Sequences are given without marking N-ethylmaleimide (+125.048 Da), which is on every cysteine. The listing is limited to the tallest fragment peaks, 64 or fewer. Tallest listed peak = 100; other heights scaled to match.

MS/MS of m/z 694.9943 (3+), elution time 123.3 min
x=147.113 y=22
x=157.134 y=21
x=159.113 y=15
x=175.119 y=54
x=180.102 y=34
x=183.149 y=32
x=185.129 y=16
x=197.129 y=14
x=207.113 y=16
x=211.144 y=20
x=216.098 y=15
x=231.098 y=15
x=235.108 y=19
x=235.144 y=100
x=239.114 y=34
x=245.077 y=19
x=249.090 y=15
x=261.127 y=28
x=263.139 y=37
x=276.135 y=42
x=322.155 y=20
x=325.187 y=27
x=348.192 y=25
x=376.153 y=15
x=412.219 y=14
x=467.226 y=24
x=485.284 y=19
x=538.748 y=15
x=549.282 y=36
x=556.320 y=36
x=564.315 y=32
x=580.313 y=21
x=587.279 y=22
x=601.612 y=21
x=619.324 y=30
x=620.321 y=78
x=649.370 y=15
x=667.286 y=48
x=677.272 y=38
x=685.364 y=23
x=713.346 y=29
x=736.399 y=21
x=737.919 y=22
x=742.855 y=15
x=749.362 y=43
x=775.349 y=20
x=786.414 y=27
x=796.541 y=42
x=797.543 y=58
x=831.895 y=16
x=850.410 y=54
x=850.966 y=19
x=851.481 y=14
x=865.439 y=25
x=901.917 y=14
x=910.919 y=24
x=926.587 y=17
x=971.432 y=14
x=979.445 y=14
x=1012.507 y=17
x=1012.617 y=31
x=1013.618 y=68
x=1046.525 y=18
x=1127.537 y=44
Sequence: YVPLNSSVDEETEANLM(+15.99)R (confidence 90%)
Explained intensity: 35%
Backbone bonds with an ion: 8 of 17
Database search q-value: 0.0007
Observed mass: 2081.961 Da
Fragment assignments: 175.119 y1 | 235.144 a2 | 263.139 b2 | 322.155 y2 | 325.187 int PLN | 412.219 int PLNS | 485.284 y4-CH4SO | 549.282 y4 | 556.320 y5-CH4SO | 620.321 y5 | 685.364 y6-CH4SO | 749.362 y6 | 786.414 y7-CH4SO | 850.410 y7 | 901.917 y16-H2O++ | 910.919 y16++ | 979.445 y8

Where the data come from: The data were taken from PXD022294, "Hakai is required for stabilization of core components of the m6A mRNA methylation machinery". Source species: Drosophila melanogaster. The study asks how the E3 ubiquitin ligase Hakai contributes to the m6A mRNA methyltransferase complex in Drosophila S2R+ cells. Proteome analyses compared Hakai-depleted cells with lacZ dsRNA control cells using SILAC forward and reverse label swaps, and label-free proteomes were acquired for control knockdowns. Conditions of this sample: strain: S2R+; material: cells; genotype: control knockdown (lacZ dsRNA). The peptides result from digestion with trypsin. How were the spectra acquired? On Q Exactive Plus, using HCD.